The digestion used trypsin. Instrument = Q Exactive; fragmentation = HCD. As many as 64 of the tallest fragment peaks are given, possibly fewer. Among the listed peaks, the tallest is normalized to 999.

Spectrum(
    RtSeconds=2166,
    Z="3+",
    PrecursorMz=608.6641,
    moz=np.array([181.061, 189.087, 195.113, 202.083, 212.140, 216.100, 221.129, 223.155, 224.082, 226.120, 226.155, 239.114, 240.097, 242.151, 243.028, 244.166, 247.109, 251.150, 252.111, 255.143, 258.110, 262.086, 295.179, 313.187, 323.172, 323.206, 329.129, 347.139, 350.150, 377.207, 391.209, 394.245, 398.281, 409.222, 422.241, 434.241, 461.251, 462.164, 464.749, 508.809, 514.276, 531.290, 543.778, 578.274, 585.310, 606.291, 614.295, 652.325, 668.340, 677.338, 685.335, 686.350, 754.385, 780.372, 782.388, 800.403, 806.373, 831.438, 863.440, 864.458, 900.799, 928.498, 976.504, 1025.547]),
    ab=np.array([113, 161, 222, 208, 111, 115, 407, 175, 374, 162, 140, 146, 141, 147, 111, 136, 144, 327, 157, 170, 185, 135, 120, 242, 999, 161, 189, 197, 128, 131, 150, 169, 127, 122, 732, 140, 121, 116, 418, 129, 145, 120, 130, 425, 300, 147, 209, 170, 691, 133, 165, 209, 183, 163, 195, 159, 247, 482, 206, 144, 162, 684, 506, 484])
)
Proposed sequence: (+26.02)-APQVYTIPPPKEQMAK
Reliability: 90%
Other candidates: none in contention
Modified residues: an acetaldehyde adduct on the N-terminus
Calculated mass: 1822.9651 Da
Intensity explained: 49%
Peak annotations:
m/z 323.17: b3
m/z 422.24: b4
m/z 668.34: b6-H2O
m/z 928.50: y8
m/z 976.50: b9-NH3
m/z 1025.55: y9
m/z 831.44: y7
m/z 464.75: y8²⁺
m/z 585.31: b5
m/z 195.11: b2
m/z 686.35: b6
m/z 614.30: int(PKEQM)
m/z 258.11: int(EQ)
m/z 394.25: a4
m/z 685.34: int(PKEQMA)
m/z 226.12: int(PQ)
m/z 323.21: int(PPK)
m/z 606.29: y5
m/z 240.10: int(EQ-H2O)
m/z 226.16: int(PK)
m/z 295.18: a3